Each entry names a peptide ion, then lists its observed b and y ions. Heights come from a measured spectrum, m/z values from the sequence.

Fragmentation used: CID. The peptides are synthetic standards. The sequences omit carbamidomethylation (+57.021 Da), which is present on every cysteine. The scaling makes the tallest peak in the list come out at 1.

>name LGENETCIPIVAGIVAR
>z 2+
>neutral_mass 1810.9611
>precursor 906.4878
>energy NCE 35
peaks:
345.224 (0.040) [y3+]
414.198 (0.020) [b4+]
458.309 (0.010) [y4+]
515.330 (0.100) [y5+]
543.241 (0.040) [b5+]
586.367 (0.190) [y6+]
644.289 (0.030) [b6+]
685.436 (0.130) [y7+]
798.520 (0.030) [y8+]
804.319 (0.050) [b7+]
821.435 (0.010) [y15++]
895.572 (1.000) [y9+]
917.403 (0.070) [b8+]
1008.656 (0.180) [y10+]
1127.540 (0.040) [b10+]
1168.687 (0.200) [y11+]
1226.609 (0.060) [b11+]
1269.735 (0.190) [y12+]
1297.646 (0.040) [b12+]
1398.777 (0.030) [y13+]
1467.751 (0.030) [b14+]
1566.820 (0.020) [b15+]

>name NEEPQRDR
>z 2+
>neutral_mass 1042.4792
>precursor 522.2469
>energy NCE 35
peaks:
175.119 (0.312) [y1+]
244.093 (0.117) [b2+]
290.146 (0.039) [y2+]
336.183 (0.948) [y5++]
373.135 (0.130) [b3+]
400.704 (1.000) [y6++]
435.191 (0.026) [b7++]
465.225 (0.182) [y7++]
470.188 (0.039) [b4+]
671.358 (0.104) [y5+]
754.348 (0.039) [b6+]
800.401 (0.013) [y6+]
869.375 (0.714) [b7+]

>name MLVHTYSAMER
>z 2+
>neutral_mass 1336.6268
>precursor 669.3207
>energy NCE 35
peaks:
245.132 (0.120) [b2+]
304.162 (0.020) [y2+]
344.200 (0.070) [b3+]
373.189 (0.010) [b6++]
378.671 (0.050) [y6++]
435.202 (0.040) [y3+]
481.259 (0.180) [b4+]
497.724 (1.000) [y8++]
506.239 (0.090) [y4+]
547.258 (0.480) [y9++]
582.307 (0.250) [b5+]
593.271 (0.240) [y5+]
603.800 (0.140) [y10++]
745.370 (0.110) [b6+]
756.334 (0.610) [y6+]
832.402 (0.030) [b7+]
857.382 (0.960) [y7+]
903.439 (0.020) [b8+]
994.441 (0.540) [y8+]
1034.480 (0.020) [b9+]
1093.510 (0.180) [y9+]
1163.522 (0.080) [b10+]

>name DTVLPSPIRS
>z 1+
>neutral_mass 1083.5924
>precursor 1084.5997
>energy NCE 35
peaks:
472.288 (0.010) [y4+]
656.373 (0.040) [y6+]
769.457 (0.030) [y7+]
868.525 (0.020) [y8+]
969.573 (1.000) [y9+]
979.557 (0.170) [b9+]

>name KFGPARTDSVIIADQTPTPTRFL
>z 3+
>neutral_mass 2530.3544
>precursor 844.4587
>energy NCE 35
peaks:
276.171 (0.010) [b2+]
279.170 (0.010) [y2+]
416.240 (0.060) [y7++]
430.245 (0.010) [b4+]
435.271 (0.080) [y3+]
437.233 (0.070) [b8++]
466.764 (0.030) [y8++]
480.749 (0.030) [b9++]
501.282 (0.050) [b5+]
530.283 (0.040) [b10++]
530.793 (0.040) [y9++]
586.825 (0.280) [b11++]
588.306 (0.070) [y10++]
623.825 (0.030) [y11++]
633.372 (0.370) [y5+]
643.367 (0.300) [b12++]
657.383 (0.040) [b6+]
678.885 (0.330) [b13++]
680.367 (0.160) [y12++]
734.420 (0.080) [y6+]
736.399 (0.630) [b14++]
758.431 (0.050) [b7+]
786.443 (0.030) [y14++]
800.428 (0.810) [b15++]
829.959 (0.090) [y15++]
831.472 (1.000) [y7+]
850.952 (0.090) [b16++]
873.458 (0.050) [b8+]
887.473 (0.030) [y16++]
899.478 (0.040) [b17++]
932.520 (0.240) [y8+]
950.002 (0.240) [b18++]
960.490 (0.070) [b9+]
998.529 (0.020) [b19++]
1049.052 (0.180) [b20++]
1051.566 (0.030) [y19++]
1059.558 (0.040) [b10+]
1060.579 (0.180) [y9+]
1100.092 (0.030) [y20++]
1127.103 (0.140) [b21++]
1128.603 (0.070) [y21++]
1172.642 (0.090) [b11+]
1175.605 (0.160) [y10+]
1200.637 (0.020) [b22++]
1202.137 (0.270) [y22++]
1246.643 (0.110) [y11+]
1285.726 (0.070) [b12+]
1356.763 (0.070) [b13+]
1359.727 (0.040) [y12+]
1471.790 (0.030) [b14+]
1472.811 (0.050) [y13+]
1599.849 (0.020) [b15+]

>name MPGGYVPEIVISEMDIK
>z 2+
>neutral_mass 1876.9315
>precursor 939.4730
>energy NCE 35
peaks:
375.224 (0.060) [y3+]
506.264 (0.070) [y4+]
605.275 (0.270) [b6+]
637.339 (0.020) [y11++]
702.328 (0.010) [b7+]
722.339 (0.080) [y6+]
825.426 (0.020) [y15++]
831.371 (0.020) [b8+]
835.423 (0.070) [y7+]
873.953 (0.150) [y16++]
1043.523 (0.030) [b10+]
1047.575 (0.030) [y9+]
1156.607 (0.050) [b11+]
1176.618 (0.100) [y10+]
1273.671 (1.000) [y11+]
1372.682 (0.160) [b13+]
1503.722 (0.020) [b14+]
1535.803 (0.030) [y13+]
1592.824 (0.020) [y14+]
1618.749 (0.050) [b15+]
1649.845 (0.020) [y15+]